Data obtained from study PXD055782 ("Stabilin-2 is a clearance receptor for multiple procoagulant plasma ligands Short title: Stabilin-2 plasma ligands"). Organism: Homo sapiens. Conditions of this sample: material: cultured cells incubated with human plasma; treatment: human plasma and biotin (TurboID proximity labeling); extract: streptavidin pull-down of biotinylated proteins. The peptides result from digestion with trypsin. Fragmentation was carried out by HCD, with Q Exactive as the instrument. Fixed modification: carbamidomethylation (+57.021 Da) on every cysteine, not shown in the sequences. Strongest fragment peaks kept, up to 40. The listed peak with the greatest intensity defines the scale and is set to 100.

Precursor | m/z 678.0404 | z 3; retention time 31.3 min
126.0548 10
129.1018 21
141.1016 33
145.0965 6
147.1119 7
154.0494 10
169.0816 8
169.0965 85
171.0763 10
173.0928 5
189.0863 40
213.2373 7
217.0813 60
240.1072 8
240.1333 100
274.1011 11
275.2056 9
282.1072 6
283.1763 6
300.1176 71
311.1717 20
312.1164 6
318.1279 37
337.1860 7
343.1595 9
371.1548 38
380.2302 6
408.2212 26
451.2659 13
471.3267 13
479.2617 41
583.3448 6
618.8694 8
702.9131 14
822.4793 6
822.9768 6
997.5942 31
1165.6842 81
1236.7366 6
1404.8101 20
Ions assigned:
| m/z | ion |
|---|---|
| 240.13 | internal-APA |
| 169.10 | internal-AP |
| 1165.68 | y11 |
| 300.12 | b3-H2O |
| 217.08 | b2 |
| 479.26 | internal-PAAPAA |
| 189.09 | a2 |
| 371.15 | b4-H2O |
| 318.13 | b3 |
| 141.10 | internal-AP-CO |
| 997.59 | y9 |
| 408.22 | internal-PAAPA |
| 129.10 | y1-H2O |
| 1404.81 | y14 |
| 311.17 | internal-APAA |
| 702.91 | y14 2+ |
| 471.33 | y4 |
| 275.21 | y2 |
| 618.87 | y12 2+ |
| 337.19 | internal-PAAP |
| 147.11 | y1 |
| 583.34 | y11 2+ |
| 822.98 | y17 2+ 13C |
| 1236.74 | y12 |
| 145.10 | internal-TA-CO |
| 822.48 | y17 2+ |
| 173.09 | internal-TA |
Match: SETAPAAPAAPAPAEKTPVKK (99%)
Modified residues: none
Chemical formula: C90H150N24O29
Error: -0.3 ppm
Share of listed intensity explained: 88%
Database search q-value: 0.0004
Measured neutral mass: 2031.099 Da